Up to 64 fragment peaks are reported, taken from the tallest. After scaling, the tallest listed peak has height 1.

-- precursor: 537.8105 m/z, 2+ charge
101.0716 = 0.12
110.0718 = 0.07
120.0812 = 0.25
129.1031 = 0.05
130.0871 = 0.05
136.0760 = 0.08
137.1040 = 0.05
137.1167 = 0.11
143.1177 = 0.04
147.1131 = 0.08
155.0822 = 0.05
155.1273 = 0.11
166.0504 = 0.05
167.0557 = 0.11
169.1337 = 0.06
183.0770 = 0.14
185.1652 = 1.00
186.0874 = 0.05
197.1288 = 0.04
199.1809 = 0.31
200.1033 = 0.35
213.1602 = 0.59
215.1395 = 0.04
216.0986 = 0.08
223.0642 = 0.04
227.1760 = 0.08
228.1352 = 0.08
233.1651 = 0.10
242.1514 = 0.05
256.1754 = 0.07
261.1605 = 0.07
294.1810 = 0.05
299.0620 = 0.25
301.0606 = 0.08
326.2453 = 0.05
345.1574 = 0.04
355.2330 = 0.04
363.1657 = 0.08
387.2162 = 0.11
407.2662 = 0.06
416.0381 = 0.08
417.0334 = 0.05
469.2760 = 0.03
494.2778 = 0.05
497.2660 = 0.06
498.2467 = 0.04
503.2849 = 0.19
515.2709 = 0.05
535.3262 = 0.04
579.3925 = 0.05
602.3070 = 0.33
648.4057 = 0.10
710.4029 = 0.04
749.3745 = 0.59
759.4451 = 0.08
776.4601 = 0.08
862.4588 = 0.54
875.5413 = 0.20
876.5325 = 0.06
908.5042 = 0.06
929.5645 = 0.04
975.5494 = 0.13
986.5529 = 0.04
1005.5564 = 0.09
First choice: VLIFSQMTK[+8.0142] - 99%
Calculated mass: 1073.6035 Da; Error: +2.8 ppm; Residues the ladder does not order: none
What each peak is: Q immonium (101.0716), F immonium (120.0812), y1-H2O (137.1167), y1 (155.1273), a2 (185.1652), int. LI-CO (199.1809), b2 (213.1602), int. SQ (216.0986), int. LI (227.1760), int. IF-CO (233.1651), y2 (256.1754), int. IF (261.1605), b3 (326.2453), int. FSQ-H2O (345.1574), int. FSQ (363.1657), y3 (387.2162), y4-H2O (497.2660), y4-NH3 (498.2467), y4 (515.2709), y5 (602.3070), y6 (749.3745), y7 (862.4588), y8 (975.5494)

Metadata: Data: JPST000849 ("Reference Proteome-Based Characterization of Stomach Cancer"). organism=Homo sapiens. Recorded for this sample: strain: SNU-1; material: cells; health: stomach cancer; fraction: fraction 7. Protease: trypsin. Setup: Q Exactive, HCD.